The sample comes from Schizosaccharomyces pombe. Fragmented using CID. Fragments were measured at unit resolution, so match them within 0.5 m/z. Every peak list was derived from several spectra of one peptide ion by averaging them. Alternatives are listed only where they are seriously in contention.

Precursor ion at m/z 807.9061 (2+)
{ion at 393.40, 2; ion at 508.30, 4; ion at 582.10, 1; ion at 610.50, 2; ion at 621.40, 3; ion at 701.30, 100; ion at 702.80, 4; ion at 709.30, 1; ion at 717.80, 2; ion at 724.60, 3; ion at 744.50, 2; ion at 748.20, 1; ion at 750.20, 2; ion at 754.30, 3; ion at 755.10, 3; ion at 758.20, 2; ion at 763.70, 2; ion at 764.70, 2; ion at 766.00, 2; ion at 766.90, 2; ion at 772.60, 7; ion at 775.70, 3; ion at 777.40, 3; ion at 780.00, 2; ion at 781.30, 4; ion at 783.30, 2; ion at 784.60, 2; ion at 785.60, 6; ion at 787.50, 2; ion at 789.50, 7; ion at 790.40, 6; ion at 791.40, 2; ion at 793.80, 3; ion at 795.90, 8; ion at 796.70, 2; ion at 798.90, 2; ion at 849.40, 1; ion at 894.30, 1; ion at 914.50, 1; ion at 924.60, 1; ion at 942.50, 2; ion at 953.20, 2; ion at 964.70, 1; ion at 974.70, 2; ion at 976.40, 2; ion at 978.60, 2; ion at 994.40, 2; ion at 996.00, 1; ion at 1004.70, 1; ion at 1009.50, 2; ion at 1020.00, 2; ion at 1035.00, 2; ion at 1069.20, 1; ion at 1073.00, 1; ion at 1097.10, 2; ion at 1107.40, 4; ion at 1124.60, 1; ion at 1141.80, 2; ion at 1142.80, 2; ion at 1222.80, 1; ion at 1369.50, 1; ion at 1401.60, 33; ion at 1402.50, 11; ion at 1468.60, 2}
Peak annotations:
508.30: y4
621.40: y5 +I
978.60: y8 +EEV
1401.60: y11 +PYY
701.30: y11++
1107.40: b9
1468.60: b12 +DFV
1402.50: y11 M+1
Possible sequences:
- NVPYYEEVIDFVK: almost certain, 98%
Modifications: none | Molecular formula: C77H111N15O23 | Calculated mass: 1613.7977 Da | Intensity explained: 55% | Bond coverage: 5 of 12 | Source protein: S-adenosyl-L-methionine-dependent tRNA 4-demethylwyosine synthase (tyw1, O59761) | Species: Schizosaccharomyces pombe